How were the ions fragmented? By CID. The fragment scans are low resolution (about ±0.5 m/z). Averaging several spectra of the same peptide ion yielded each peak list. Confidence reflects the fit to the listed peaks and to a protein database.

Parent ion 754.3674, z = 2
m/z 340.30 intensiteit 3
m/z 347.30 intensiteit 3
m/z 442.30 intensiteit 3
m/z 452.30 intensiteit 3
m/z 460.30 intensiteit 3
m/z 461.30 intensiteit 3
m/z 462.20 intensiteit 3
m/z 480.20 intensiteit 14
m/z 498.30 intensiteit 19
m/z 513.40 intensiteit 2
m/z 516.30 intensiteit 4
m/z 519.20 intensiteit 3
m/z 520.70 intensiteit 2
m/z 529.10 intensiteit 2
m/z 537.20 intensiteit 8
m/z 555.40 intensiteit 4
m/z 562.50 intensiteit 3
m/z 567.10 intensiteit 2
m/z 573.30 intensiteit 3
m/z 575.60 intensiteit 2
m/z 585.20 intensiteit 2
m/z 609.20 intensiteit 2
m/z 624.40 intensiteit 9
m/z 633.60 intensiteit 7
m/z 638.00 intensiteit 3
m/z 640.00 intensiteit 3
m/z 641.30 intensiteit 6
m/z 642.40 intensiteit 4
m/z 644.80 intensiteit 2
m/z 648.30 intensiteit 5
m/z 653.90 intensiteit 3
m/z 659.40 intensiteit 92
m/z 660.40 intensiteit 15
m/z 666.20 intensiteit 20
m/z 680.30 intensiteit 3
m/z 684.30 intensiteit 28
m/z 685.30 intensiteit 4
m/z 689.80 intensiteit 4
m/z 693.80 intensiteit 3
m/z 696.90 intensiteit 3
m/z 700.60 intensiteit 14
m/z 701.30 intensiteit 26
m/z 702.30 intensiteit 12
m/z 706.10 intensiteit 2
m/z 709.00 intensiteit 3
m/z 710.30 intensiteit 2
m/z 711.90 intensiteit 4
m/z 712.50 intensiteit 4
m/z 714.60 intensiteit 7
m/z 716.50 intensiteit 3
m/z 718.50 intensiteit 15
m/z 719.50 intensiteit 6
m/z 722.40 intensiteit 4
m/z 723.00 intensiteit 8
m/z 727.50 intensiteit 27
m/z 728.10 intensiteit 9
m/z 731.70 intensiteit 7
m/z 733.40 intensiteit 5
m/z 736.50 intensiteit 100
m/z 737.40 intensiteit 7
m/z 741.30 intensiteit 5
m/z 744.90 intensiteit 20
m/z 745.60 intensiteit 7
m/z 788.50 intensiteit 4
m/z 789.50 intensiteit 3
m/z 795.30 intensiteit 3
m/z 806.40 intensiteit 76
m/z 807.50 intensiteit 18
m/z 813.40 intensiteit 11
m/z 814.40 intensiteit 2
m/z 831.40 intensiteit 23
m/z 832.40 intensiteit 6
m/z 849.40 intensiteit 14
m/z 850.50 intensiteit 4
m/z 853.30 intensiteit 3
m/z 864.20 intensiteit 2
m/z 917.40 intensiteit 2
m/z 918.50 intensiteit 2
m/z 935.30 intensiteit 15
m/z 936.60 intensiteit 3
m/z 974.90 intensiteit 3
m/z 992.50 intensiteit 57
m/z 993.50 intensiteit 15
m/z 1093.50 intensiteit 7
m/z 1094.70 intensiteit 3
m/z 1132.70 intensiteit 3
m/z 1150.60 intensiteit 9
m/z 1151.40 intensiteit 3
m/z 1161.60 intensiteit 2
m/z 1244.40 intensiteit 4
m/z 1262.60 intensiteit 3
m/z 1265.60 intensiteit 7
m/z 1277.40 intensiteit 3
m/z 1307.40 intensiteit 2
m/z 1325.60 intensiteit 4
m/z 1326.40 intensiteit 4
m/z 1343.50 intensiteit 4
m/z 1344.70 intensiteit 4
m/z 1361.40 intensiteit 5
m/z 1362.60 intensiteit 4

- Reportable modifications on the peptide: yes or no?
  No modifications to list.

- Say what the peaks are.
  {"347.30": "y3 +TVK", "461.30": "y4 +N", "659.40": "y6 +PT", "806.40": "y7 +F", "992.50": "y9 +GE", "1093.50": "y10 +T", "1150.60": "y11 +G", "1265.60": "y12 +D", "516.30": "b5", "573.30": "b6 +G", "702.30": "b7 +E", "849.40": "b8 +F", "1161.60": "b11 +PTN", "1262.60": "b12 +T", "788.50": "y7-H2O", "624.40": "y12-H2O++", "498.30": "b5-H2O", "684.30": "b7-H2O", "831.40": "b8-H2O", "1344.70": "b13-NH3", "660.40": "y6 M+1", "685.30": "b7-H2O M+1", "807.50": "y7 M+1", "832.40": "b8-H2O M+1", "850.50": "b8 M+1", "993.50": "y9 M+1", "1094.70": "y10 M+1", "1151.40": "y11 M+1"}

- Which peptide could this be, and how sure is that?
  ELDGTGEFPTNTVK 99%

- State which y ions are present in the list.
  y3, y4, y6, y7, y9, y10, y11 and y12.

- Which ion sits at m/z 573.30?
  Ion: b6. m/z: 573.30. Corresponds to the first 6 residues (ELDGTG), charge 1+.

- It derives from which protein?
  U3 small nucleolar RNA-associated protein 5 (utp5, Q9HE11), residues 238 to 251.

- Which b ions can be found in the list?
  b5, b6, b7, b8, b11 and b12.